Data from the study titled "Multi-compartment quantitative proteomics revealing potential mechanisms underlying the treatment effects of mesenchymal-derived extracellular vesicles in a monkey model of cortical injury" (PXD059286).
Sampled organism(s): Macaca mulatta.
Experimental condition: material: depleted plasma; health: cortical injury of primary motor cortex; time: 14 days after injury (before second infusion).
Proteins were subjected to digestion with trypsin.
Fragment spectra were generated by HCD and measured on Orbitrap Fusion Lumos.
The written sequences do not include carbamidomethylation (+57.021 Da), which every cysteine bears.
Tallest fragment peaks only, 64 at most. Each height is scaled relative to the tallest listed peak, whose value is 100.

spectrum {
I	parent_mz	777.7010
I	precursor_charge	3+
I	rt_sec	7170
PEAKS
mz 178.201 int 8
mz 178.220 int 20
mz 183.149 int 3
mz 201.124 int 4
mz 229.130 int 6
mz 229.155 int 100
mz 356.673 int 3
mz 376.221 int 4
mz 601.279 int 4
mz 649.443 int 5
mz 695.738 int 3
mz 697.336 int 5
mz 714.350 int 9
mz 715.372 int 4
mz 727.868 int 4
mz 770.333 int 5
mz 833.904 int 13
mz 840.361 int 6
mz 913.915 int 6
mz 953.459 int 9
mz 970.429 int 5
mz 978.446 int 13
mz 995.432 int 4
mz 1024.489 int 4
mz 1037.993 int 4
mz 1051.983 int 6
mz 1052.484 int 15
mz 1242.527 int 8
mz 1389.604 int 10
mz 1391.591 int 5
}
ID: GKWNDIPCSSSHLALCEFPI (90%)
Mods: only the fixed ones | Molecular formula: C103H155N27O31S2 | Calculated monoisotopic mass: 2330.0824 Da | Precursor mass error: -0.5 ppm | Bonds covered: 6 of 19 | Cleavage: one end was not made by the enzyme | Order not fixed by the main ion series: G1-D5, P7-L15, P19-I20
Matched peaks:
229.155	y2
376.221	y3
601.279	b5
697.336	b6-17
714.350	b6
833.904	b15^2
913.915	b16^2
978.446	b17^2
1051.983	b18^2
1052.484	b18^2 13C